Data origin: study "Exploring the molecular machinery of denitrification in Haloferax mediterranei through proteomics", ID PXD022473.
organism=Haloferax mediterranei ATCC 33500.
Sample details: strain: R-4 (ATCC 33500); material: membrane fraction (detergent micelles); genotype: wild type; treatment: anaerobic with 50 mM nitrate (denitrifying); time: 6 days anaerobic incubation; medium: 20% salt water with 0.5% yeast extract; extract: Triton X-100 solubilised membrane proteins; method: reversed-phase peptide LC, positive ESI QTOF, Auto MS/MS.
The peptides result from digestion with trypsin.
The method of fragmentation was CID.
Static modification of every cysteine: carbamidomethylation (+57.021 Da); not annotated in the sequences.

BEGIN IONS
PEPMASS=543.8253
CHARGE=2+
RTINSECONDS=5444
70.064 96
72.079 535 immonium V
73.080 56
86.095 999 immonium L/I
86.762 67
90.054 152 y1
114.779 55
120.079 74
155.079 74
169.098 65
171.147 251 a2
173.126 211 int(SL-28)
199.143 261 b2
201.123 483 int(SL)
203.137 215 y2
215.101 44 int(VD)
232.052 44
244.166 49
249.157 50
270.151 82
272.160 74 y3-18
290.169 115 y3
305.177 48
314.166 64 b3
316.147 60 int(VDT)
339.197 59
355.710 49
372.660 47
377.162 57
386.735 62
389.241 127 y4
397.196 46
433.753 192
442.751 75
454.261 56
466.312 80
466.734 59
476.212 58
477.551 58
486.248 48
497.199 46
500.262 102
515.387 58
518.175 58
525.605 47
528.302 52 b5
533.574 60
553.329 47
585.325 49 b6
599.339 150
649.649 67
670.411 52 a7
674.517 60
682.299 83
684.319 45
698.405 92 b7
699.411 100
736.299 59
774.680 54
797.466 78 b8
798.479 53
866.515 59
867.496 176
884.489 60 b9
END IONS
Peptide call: VVDTLGLVSLA (99%)
Elemental formula: C49H87N11O16
Intensity explained: 57%
Backbone bonds with an ion: 8 of 10
From protein: Type I phosphodiesterase/nucleotide pyrophosphatase (HFX_1586, I3R4Y2)
Protein positions: 289-299
Species: Haloferax mediterranei
Cleavage: one end was not made by the enzyme
Order not fixed by the main ion series: T4-L5